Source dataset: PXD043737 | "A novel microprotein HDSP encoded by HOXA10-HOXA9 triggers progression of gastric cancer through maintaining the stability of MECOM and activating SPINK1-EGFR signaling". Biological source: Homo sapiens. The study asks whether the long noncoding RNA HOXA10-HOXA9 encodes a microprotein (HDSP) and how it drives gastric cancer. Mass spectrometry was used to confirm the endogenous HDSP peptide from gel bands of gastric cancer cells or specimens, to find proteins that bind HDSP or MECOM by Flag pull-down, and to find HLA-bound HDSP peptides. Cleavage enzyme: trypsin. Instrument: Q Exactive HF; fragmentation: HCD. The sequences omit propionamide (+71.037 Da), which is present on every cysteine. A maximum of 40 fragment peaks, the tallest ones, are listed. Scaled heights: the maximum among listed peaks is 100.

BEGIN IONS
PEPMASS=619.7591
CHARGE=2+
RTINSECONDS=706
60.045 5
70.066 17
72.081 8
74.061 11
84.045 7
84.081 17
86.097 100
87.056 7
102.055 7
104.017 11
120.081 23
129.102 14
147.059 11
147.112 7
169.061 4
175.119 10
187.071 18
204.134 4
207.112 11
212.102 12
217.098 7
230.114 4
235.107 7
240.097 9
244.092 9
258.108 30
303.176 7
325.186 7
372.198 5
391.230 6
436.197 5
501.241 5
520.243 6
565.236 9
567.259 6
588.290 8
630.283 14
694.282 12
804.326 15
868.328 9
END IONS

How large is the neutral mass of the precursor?
1237.504 Da, the result of (m/z minus 1.00728) times 2.

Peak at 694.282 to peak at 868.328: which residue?
Gap 174.046: cysteine (C) with propionamide, residue mass 174.046.

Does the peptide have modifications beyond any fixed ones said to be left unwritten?
Yes; oxidation on M9.

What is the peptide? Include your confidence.
EGALCEENM[Oxidation]R, confident, 99%

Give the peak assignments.
m/z 175.12: y1 +R
m/z 436.20: y3 +NM[Oxidation]
m/z 565.24: y4 +E
m/z 694.28: y5 +E
m/z 868.33: y6 +C
m/z 187.07: b2 +EG
m/z 258.11: b3 +A
m/z 372.20: y3-CH4SO
m/z 501.24: y4-CH4SO
m/z 630.28: y5-CH4SO
m/z 804.33: y6-CH4SO
m/z 169.06: b2-H2O
m/z 240.10: b3-H2O
m/z 102.06: a1
m/z 230.11: a3
m/z 244.09: internal-EN
m/z 84.05: E-H2O immonium
m/z 86.10: L/I immonium
m/z 87.06: N immonium